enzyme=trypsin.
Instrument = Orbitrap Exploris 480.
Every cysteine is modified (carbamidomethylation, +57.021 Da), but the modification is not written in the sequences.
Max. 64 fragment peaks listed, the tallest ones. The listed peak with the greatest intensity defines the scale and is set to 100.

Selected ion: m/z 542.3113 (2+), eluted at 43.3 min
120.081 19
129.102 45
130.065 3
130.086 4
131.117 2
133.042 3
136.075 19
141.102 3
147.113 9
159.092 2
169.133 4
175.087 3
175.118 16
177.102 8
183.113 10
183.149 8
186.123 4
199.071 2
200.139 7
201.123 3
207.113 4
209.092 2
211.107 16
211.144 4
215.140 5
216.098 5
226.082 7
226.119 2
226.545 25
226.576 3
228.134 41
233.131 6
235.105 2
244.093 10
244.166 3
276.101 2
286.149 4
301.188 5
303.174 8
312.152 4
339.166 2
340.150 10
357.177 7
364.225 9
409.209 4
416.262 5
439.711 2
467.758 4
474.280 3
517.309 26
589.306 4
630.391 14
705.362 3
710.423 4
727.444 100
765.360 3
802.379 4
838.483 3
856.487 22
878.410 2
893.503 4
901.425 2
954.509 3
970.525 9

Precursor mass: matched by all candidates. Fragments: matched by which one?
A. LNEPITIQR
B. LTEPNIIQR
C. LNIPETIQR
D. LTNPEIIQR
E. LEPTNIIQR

LNEPITIQR, candidate A.

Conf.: 99%
Explained peaks: 175.118 y(1), 303.174 y(2), 416.262 y(3), 517.309 y(4), 630.391 y(5), 727.444 y(6), 364.225 y(6)++, 856.487 y(7), 970.525 y(8), 228.134 b(2), 357.177 b(3), 286.149 y(2)-NH3, 710.423 y(6)-NH3, 838.483 y(7)-H2O, 211.107 b(2)-NH3, 339.166 b(3)-H2O, 340.150 b(3)-NH3, 200.139 a(2), 183.149 internal-PI-CO, 211.144 internal-PI, 215.140 internal-IT, 216.098 internal-NE-CO, 226.082 internal-NE-H2O, 244.093 internal-NE